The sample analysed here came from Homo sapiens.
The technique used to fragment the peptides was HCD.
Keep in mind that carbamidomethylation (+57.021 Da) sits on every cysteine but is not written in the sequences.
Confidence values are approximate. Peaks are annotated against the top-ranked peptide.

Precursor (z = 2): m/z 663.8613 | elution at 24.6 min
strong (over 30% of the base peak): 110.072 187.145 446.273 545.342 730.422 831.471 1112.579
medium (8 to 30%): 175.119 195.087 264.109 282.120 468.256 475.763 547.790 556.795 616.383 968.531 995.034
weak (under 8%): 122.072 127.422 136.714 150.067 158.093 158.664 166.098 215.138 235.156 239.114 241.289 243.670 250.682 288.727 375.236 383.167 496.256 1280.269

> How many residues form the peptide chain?
Number of residues: 13.

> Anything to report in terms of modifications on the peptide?
The answer is no.

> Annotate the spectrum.
imm. H = 110.072 | y1-NH3 = 158.093 | y1 = 175.119 | a2 = 187.145 | internal-GH = 195.087 | b2 = 215.138 | internal-HT = 239.114 | internal-SGH-H2O = 264.109 | internal-SGH = 282.120 | y3 = 375.236 | internal-SGHT = 383.167 | y4 = 446.273 | a5 = 468.256 | y9-H2O^2 = 475.763 | b5 = 496.256 | y5 = 545.342 | y11-H2O^2 = 547.790 | y11^2 = 556.795 | y6 = 616.383 | y7 = 730.422 | y8 = 831.471 | y9 = 968.531 | y11 = 1112.579

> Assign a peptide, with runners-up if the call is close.
1. TLSGHTNAVATVR, almost certain, 99%

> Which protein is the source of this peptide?
Pleiotropic regulator 1 (PLRG1, O43660), residues 325 to 337.

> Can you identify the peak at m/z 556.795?
m/z 556.795 is due to y11^2, that is, the last 11 residues (SGHTNAVATVR), charge 2+.

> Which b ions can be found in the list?
b2 and b5.

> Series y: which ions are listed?
y1, y3, y4, y5, y6, y7, y8, y9 and y11.